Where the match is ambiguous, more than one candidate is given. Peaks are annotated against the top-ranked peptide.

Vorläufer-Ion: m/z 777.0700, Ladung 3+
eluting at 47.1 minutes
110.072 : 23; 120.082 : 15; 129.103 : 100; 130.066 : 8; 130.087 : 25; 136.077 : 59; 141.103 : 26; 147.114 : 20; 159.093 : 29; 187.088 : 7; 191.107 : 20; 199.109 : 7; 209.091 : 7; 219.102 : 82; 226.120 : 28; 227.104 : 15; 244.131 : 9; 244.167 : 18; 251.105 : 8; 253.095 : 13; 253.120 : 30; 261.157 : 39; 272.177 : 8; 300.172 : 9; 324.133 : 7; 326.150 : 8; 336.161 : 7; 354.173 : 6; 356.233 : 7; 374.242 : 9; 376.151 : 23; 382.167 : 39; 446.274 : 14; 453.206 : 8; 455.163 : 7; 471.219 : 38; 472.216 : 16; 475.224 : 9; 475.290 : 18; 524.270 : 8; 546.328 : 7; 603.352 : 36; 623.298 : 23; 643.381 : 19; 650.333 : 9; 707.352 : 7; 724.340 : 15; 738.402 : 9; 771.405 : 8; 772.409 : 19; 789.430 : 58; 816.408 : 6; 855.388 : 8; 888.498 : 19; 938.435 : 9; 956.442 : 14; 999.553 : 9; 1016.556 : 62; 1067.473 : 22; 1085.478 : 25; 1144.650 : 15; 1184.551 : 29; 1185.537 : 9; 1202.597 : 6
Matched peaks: [(147.11, "y1 +K"), (261.16, "y2 +N"), (374.24, "y3 +L"), (475.29, "y4 +T"), (546.33, "y5 +A"), (603.35, "y6 +G"), (789.43, "y7 +W"), (888.50, "y8 +V"), (1016.56, "y10 +GA"), (1144.65, "y11 +K"), (129.10, "y1-H2O"), (130.09, "y1-NH3"), (244.13, "y2-NH3"), (356.23, "y3-H2O"), (772.41, "y7-NH3"), (771.41, "precursor-NH3(3+)"), (110.07, "Imm-H"), (120.08, "Imm-F"), (159.09, "Imm-W")]
Best candidate: TGDWIGTFLGHKGAVWGATLNK, 90%
Modified residues: none
Precursor error: -5.7 ppm
Intensity explained: 41%
From protein: Serine-threonine kinase receptor-associated protein (STRAP, Q9Y3F4)
Precursor neutral mass: 2328.188 Da
Residues the ladder does not order: T1-H11, G13-A14

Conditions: Source species: Homo sapiens. Method used for fragmentation: HCD.